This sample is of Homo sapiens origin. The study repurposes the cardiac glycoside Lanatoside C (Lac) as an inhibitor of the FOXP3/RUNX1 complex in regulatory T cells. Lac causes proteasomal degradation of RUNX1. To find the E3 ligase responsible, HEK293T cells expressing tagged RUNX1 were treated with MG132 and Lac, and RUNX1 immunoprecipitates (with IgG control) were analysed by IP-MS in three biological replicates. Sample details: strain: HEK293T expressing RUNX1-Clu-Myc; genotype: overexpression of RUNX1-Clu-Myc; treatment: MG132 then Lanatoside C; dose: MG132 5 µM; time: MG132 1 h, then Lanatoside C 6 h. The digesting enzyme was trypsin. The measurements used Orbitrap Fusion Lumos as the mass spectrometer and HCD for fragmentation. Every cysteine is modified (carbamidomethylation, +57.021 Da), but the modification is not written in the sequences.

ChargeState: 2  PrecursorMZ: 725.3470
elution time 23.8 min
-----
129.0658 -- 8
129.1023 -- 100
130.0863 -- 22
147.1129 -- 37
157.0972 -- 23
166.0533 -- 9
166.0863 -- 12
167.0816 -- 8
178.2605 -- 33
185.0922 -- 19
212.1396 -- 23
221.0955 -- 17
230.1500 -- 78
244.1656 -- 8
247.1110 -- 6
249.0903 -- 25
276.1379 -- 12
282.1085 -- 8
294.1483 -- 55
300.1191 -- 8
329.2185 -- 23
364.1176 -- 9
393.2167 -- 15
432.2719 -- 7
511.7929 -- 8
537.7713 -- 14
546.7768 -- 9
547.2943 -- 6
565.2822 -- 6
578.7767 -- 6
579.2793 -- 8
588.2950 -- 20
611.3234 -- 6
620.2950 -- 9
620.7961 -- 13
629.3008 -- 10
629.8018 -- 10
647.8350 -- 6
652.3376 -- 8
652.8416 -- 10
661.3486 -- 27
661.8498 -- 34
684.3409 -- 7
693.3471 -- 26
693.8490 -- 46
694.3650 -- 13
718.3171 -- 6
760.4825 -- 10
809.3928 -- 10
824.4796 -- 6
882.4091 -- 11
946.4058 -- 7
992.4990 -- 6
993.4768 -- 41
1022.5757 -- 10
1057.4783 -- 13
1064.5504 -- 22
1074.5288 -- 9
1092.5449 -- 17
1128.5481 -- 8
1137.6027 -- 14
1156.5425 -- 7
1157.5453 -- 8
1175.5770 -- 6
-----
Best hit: M(+15.99)TDFDRFKVM(+15.99)K
ID confidence: 99%
Alternative assignments: n/a
Mods: oxidation on M1 and oxidation on M10; Formula: C63H100N16O19S2; Share of listed intensity explained: 56%; Protein match: Large ribosomal subunit protein eL14 (RPL14, P50914); Location: 104-114; Residues whose order the peaks leave open: M1-T2, F4-D5, R6-K8
What each peak is: 129.1023 -> y1-H2O, 130.0863 -> y1-NH3, 147.1129 -> y1, 185.0922 -> b2-CH4SO, 221.0955 -> a2, 230.1500 -> y2-CH4SO, 249.0903 -> b2, 276.1379 -> y2-H2O, 294.1483 -> y2, 300.1191 -> b3-CH4SO, 329.2185 -> y3-CH4SO, 364.1176 -> b3, 393.2167 -> y3, 578.7767 -> b9^2, 579.2793 -> b9^2 iso1, 693.3471 -> prec-CH4SO^2, 718.3171 -> b6-CH4SO, 760.4825 -> y6-CH4SO, 824.4796 -> y6, 993.4768 -> b8-CH4SO, 1022.5757 -> y8-CH4SO, 1057.4783 -> b8, 1092.5449 -> b9-CH4SO, 1128.5481 -> a9, 1137.6027 -> y9-CH4SO, 1156.5425 -> b9, 1157.5453 -> b9 iso1